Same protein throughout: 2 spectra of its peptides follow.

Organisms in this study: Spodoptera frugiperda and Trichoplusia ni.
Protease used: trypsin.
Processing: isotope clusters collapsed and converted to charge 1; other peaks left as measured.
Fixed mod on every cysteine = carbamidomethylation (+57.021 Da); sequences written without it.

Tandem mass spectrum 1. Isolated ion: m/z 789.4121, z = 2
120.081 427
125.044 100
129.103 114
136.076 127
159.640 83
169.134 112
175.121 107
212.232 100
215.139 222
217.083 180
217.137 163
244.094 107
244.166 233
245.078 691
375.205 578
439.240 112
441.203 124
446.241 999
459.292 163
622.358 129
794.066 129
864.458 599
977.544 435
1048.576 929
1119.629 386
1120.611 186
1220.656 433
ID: DEITAAINQYGGVVK, probability 0.99
Fragment ions:
- 129.103: y1-H2O
- 136.076: imm Y
- 215.139: int IT
- 217.083: a2
- 245.078: b2
- 441.203: b4-H2O
- 459.292: y5
- 622.358: y6
- 864.458: y8
- 977.544: y9
- 1048.576: y10
- 1119.629: y11
- 1220.656: y12

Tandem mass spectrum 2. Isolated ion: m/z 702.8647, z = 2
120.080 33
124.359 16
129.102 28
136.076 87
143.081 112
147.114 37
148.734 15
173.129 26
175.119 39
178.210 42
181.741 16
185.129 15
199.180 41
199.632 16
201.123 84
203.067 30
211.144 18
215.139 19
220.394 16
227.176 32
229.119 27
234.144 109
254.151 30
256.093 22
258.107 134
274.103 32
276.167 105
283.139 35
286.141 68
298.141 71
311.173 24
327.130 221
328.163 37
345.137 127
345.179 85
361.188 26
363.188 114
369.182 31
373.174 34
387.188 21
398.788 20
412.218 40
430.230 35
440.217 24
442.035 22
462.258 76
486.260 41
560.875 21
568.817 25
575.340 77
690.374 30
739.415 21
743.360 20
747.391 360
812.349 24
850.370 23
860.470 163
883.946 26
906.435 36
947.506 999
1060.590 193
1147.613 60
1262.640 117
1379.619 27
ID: AADSISLGDLVESK, probability 0.99
Fragment ions:
- 129.102: y1-H2O
- 143.081: b2
- 147.114: y1
- 173.129: int SI-CO
- 201.123: int SI
- 203.067: int DS
- 229.119: int DL
- 234.144: y2
- 256.093: int ADS-H2O
- 258.107: b3
- 274.103: int ADS
- 286.141: int LGD
- 327.130: b4-H2O
- 345.137: b4
- 345.179: y3-H2O
- 363.188: y3
- 373.174: int SLGD
- 387.188: int ADSI
- 440.217: b5-H2O
- 462.258: y4
- 575.340: y5
- 690.374: y6
- 747.391: y7
- 860.470: y8
- 947.506: y9
- 1060.590: y10
- 1147.613: y11
- 1262.640: y12

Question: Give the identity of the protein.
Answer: Replication factor C subunit 1 (LOC113492940, A0A7E5VDX1, Trichoplusia ni).

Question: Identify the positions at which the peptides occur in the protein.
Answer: DEITAAINQYGGVVK (338-352), AADSISLGDLVESK (837-850).

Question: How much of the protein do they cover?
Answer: The peptides cover 29 of the 1074 residues, i.e. 3%.